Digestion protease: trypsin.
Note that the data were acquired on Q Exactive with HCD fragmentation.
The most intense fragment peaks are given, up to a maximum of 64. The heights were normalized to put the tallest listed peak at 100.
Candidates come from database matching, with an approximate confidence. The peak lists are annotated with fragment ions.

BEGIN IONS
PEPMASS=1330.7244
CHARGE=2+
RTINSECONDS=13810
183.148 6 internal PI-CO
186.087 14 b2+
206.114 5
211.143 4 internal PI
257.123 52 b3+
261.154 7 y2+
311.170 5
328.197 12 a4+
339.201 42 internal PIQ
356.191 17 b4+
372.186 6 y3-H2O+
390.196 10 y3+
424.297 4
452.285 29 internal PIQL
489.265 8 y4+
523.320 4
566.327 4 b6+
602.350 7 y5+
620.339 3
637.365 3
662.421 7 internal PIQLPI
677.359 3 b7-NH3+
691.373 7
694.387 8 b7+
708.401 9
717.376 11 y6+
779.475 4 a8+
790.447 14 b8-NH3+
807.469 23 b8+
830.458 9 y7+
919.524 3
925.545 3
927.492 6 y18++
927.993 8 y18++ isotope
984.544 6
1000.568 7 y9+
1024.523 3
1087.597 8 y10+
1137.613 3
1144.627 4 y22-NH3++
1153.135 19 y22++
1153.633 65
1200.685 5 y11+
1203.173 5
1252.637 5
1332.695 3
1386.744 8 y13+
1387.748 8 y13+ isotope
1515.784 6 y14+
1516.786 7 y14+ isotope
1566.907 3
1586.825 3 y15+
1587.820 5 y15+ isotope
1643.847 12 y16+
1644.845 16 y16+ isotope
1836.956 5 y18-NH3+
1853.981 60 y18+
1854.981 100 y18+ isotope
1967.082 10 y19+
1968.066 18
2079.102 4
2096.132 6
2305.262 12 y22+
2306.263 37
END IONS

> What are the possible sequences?
#1 ANAVPIQLPIGAEGELSGIIDLVENK, probability 99%

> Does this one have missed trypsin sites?
There are none.